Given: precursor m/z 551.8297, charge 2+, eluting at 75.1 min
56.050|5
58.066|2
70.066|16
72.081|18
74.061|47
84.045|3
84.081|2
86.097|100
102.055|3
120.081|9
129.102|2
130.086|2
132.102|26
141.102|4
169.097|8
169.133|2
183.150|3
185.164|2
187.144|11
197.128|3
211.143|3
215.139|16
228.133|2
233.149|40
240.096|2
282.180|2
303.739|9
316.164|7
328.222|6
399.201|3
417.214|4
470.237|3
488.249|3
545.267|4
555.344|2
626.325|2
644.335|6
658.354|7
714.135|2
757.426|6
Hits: {"IPAFTAGVLTL": "99%"}
Calculated monoisotopic mass: 1101.6434 Da
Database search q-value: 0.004
Source protein: Glutamine-binding protein/glutamine transport system permease (FTRO_0060550, A0A3F3HFX7)
Protein positions: 351-361
Protein's organism: Fructobacillus tropaeoli
Observed mass: 1101.645 Da
Cleavage: one end was not made by the enzyme
Stretches of unproven order: I1-P2, F4-G7
Labelled peaks: {"86.097": "imm. L/I", "74.061": "imm. T", "233.149": "y2", "132.102": "y1", "72.081": "imm. V", "70.066": "imm. P", "215.139": "y2-H2O", "120.081": "imm. F", "169.097": "int. PA", "316.164": "int. PAF", "658.354": "b7", "757.426": "b8", "328.222": "y3-H2O", "417.214": "int. PAFT", "141.102": "int. PA-CO", "545.267": "int. PAFTAG", "488.249": "int. PAFTA", "183.150": "a2", "211.143": "b2", "228.133": "int. AGV", "555.344": "y6-H2O", "282.180": "b3"}

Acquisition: Sample source (organism): Fructobacillus tropaeoli. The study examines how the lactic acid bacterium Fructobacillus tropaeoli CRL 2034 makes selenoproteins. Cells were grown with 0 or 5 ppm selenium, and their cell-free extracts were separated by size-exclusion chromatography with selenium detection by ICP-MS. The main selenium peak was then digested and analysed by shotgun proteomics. The sample: strain: CRL 2034; material: cell-free extract; medium: MRSf; time: 24 h growth; extract: size-exclusion chromatography selenium peak fraction, trypsin digest. Protein cleavage by trypsin. The mass spectrometer used was Q Exactive HF, with HCD as the fragmentation method.